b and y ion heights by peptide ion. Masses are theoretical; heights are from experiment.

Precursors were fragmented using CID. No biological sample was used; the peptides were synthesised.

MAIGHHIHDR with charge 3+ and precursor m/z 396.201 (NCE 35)
(175.119,260) [y1] / (203.085,187) [b2] / (214.106,12) [y3(2+)] / (270.648,42) [y4(2+)] / (290.146,14) [y2] / (316.169,50) [b3] / (324.158,23) [b6(2+)] / (339.178,64) [y5(2+)]
(373.190,12) [b4] / (380.700,231) [b7(2+)] / (407.707,53) [y6(2+)] / (427.205,71) [y3] / (436.218,479) [y7(2+)] / (449.229,9) [b8(2+)] / (492.760,1000) [y8(2+)] / (506.743,235) [b9(2+)]
(510.249,17) [b5] / (528.278,852) [y9(2+)] / (540.289,26) [y4] / (647.308,18) [b6] / (677.348,21) [y5] / (760.392,6) [b7] / (814.407,1) [y6]

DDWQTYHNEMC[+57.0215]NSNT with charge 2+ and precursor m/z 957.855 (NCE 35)
(321.140,36) [y3] / (417.140,151) [b3] / (435.183,77) [y4] / (473.688,3) [b7(2+)] / (530.710,3) [b8(2+)] / (545.199,92) [b4] / (595.214,202) [y5] / (595.231,202) [b9(2+)]
(635.235,3) [y10(2+)] / (646.247,94) [b5] / (660.751,13) [b10(2+)] / (726.255,242) [y6] / (740.766,120) [b11(2+)] / (749.788,109) [y12(2+)] / (797.788,96) [b12(2+)] / (809.310,57) [b6]
(841.304,521) [b13(2+)] / (842.828,445) [y13(2+)] / (855.297,98) [y7] / (898.325,1000) [b14(2+)] / (900.341,359) [y14(2+)] / (946.369,144) [b7] / (969.340,22) [y8] / (1060.412,81) [b8]
(1106.399,164) [y9] / (1189.454,546) [b9] / (1269.462,120) [y10] / (1320.495,914) [b10] / (1370.510,193) [y11] / (1480.526,495) [b11] / (1498.569,35) [y12] / (1594.569,338) [b12]
(1681.601,200) [b13] / (1684.648,12) [y13]

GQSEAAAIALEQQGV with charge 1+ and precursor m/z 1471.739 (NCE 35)
(431.225,7) [y4] / (544.236,18) [b6] / (560.267,21) [y5] / (615.273,59) [b7] / (673.352,34) [y6] / (728.357,199) [b8] / (744.389,266) [y7] / (799.394,208) [b9]
(857.473,210) [y8] / (912.479,334) [b10] / (928.510,361) [y9] / (999.547,92) [y10] / (1041.521,557) [b11] / (1070.584,44) [y11] / (1169.580,358) [b12] / (1199.627,23) [y12]
(1286.659,49) [y13] / (1297.638,1000) [b13] / (1354.660,430) [b14]

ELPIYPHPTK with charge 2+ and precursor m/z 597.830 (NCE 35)
(243.134,15) [b2] / (248.160,1) [y2] / (290.166,1) [y5(2+)] / (340.187,6) [b3] / (345.213,34) [y3] / (371.698,5) [y6(2+)] / (428.240,7) [y7(2+)] / (453.271,9) [b4]
(474.253,3) [b8(2+)] / (476.766,1000) [y8(2+)] / (482.272,16) [y4] / (533.308,61) [y9(2+)] / (579.325,130) [y5] / (616.334,24) [b5] / (713.387,2) [b6] / (742.388,79) [y6]
(850.446,18) [b7] / (855.472,16) [y7] / (947.499,3) [b8] / (952.525,114) [y8] / (1048.546,11) [b9] / (1065.609,4) [y9]

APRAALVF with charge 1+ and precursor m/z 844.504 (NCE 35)
(265.155,16) [y2] / (325.198,104) [b3] / (378.239,11) [y3] / (396.235,51) [b4] / (449.276,8) [y4] / (467.272,68) [b5] / (520.313,26) [y5] / (580.357,315) [b6]
(676.414,743) [y6] / (679.425,1000) [b7] / (773.467,62) [y7]

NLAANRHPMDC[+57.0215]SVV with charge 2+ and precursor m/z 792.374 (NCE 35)
(228.134,6) [b2] / (299.171,41) [b3] / (304.187,10) [y3] / (370.208,16) [b4] / (389.209,12) [b7(2+)] / (437.736,27) [b8(2+)] / (464.217,118) [y4] / (484.251,42) [b5]
(503.256,76) [b9(2+)] / (560.769,358) [b10(2+)] / (579.244,35) [y5] / (640.353,290) [b6] / (640.785,290) [b11(2+)] / (643.292,84) [y11(2+)] / (678.811,256) [y12(2+)] / (684.301,453) [b12(2+)]
(733.835,1000) [b13(2+)] / (735.353,143) [y13(2+)] / (777.411,826) [b7] / (807.338,245) [y7] / (874.464,28) [b8] / (944.396,86) [y8] / (1005.505,179) [b9] / (1100.498,108) [y9]
(1120.532,365) [b10] / (1214.541,69) [y10] / (1280.562,13) [b11] / (1285.578,59) [y11] / (1356.615,55) [y12] / (1367.594,1) [b12]

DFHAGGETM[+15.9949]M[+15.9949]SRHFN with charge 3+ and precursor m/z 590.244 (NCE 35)
(209.098,24) [y3(2+)] / (236.103,7) [b4(2+)] / (263.103,53) [b2] / (280.129,58) [y2] / (287.148,5) [y4(2+)] / (293.124,4) [b6(2+)] / (330.664,7) [y5(2+)] / (357.646,8) [b7(2+)]
(400.162,298) [b3] / (404.182,10) [y6(2+)] / (408.170,3) [b8(2+)] / (417.188,30) [y3] / (471.199,200) [b4] / (477.700,14) [y7(2+)] / (481.687,484) [b9(2+)] / (528.220,162) [b5]
(528.224,162) [y8(2+)] / (555.205,117) [b10(2+)] / (573.289,90) [y4] / (592.745,2) [y9(2+)] / (621.255,90) [y10(2+)] / (649.766,561) [y11(2+)] / (660.321,51) [y5] / (676.772,185) [b12(2+)]
(685.285,1000) [y12(2+)] / (714.284,105) [b7] / (745.301,436) [b13(2+)] / (753.814,254) [y13(2+)] / (807.357,36) [y6] / (815.332,15) [b8] / (954.392,9) [y7] / (962.367,4) [b9]
(1055.440,1) [y8] / (1184.482,2) [y9] / (1196.435,3) [b11] / (1298.525,2) [y11] / (1352.536,2) [b12]

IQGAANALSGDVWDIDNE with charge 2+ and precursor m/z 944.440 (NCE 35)
(299.171,12) [b3] / (370.208,41) [b4] / (377.130,270) [y3] / (441.246,52) [b5] / (490.214,102) [y4] / (555.289,79) [b6] / (605.241,387) [y5] / (626.326,146) [b7]
(739.410,619) [b8] / (791.321,848) [y6] / (826.442,218) [b9] / (883.463,76) [b10] / (890.389,230) [y7] / (998.490,328) [b11] / (1005.416,73) [y8] / (1062.438,404) [y9]
(1097.559,949) [b12] / (1149.469,1000) [y10] / (1262.554,227) [y11] / (1283.638,737) [b13] / (1333.591,106) [y12] / (1398.665,232) [b14] / (1447.634,71) [y13] / (1511.749,661) [b15]
(1518.671,58) [y14] / (1589.708,5) [y15] / (1626.776,132) [b16] / (1646.729,5) [y16] / (1740.819,3) [b17]

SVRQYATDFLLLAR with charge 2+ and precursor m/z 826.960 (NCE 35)
(246.156,8) [y2] / (343.209,84) [b3] / (359.240,27) [y3] / (403.711,6) [b7(2+)] / (424.255,1) [y7(2+)] / (461.225,9) [b8(2+)] / (471.267,24) [b4] / (472.324,36) [y4]
(510.298,1) [y9(2+)] / (534.759,29) [b9(2+)] / (585.408,32) [y5] / (591.301,41) [b10(2+)] / (591.830,41) [y10(2+)] / (634.331,29) [b5] / (647.843,18) [b11(2+)] / (704.385,4) [b12(2+)]
(705.368,40) [b6] / (732.477,1000) [y6] / (733.909,339) [y12(2+)] / (739.904,3) [b13(2+)] / (783.444,13) [y13(2+)] / (806.416,37) [b7] / (847.504,69) [y7] / (921.442,944) [b8]
(948.551,125) [y8] / (1019.588,209) [y9] / (1068.511,72) [b9] / (1181.595,112) [b10] / (1182.652,233) [y10] / (1294.679,145) [b11] / (1310.710,158) [y11] / (1407.763,59) [b12]
(1466.811,1) [y12] / (1478.800,108) [b13] / (1565.880,1) [y13]